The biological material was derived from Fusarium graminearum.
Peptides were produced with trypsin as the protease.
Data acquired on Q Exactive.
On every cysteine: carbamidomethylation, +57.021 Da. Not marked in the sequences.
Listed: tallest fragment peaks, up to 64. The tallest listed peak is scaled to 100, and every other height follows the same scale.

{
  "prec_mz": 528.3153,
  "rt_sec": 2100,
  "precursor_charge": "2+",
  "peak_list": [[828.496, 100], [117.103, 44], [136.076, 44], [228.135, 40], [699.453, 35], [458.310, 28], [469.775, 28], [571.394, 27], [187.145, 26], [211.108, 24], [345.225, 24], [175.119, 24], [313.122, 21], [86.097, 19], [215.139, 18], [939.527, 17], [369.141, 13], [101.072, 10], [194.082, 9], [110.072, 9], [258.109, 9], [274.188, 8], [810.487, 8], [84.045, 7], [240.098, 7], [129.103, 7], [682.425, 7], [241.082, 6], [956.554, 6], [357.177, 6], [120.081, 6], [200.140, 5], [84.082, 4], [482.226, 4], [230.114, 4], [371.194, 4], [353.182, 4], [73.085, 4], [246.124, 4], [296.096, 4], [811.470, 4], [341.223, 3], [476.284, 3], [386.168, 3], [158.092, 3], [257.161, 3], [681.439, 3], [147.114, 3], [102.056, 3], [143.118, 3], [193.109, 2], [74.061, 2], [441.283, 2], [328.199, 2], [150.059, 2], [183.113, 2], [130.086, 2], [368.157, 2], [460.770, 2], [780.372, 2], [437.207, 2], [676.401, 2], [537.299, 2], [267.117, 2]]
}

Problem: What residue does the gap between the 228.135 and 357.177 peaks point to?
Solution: The gap comes to 129.042. The residue that fits is glutamate (E), residue mass 129.043.

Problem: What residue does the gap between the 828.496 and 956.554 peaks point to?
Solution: That is a gap of 128.058, so it matches glutamine (Q) (residue mass 128.059).

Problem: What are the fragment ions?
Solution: 828.496 -> y7 | 228.135 -> b2 | 699.453 -> y6 | 458.310 -> y4 | 469.775 -> y8-H2O++ | 571.394 -> y5 | 211.108 -> b2-NH3 | 345.225 -> y3 | 175.119 -> y1 | 86.097 -> L/I immonium | 939.527 -> y8-NH3 | 101.072 -> Q immonium | 258.109 -> QE internal | 274.188 -> y2 | 810.487 -> y7-H2O | 84.045 -> E-H2O immonium | 240.098 -> QE-H2O internal | 682.425 -> y6-NH3 | 956.554 -> y8 | 357.177 -> b3 | 200.140 -> a2 | 230.114 -> QE-CO internal | 371.194 -> EQL internal | 353.182 -> EQL-H2O internal | 811.470 -> y7-NH3 | 386.168 -> QEQ internal | 158.092 -> y1-NH3 | 257.161 -> y2-NH3 | 102.056 -> E immonium | 441.283 -> y4-NH3 | 328.199 -> y3-NH3 | 368.157 -> QEQ-H2O internal

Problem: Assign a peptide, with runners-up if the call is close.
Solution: VQEQLLAVR (99%)

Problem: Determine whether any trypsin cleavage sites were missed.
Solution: It has none.

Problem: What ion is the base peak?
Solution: m/z 828.496 represents y7, namely the last 7 residues (EQLLAVR), charge 1+.

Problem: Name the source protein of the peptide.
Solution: Mediator of RNA polymerase II transcription subunit 18 (MED18, A0A2H3FJQ4, Gibberella zeae), residues 233 to 241.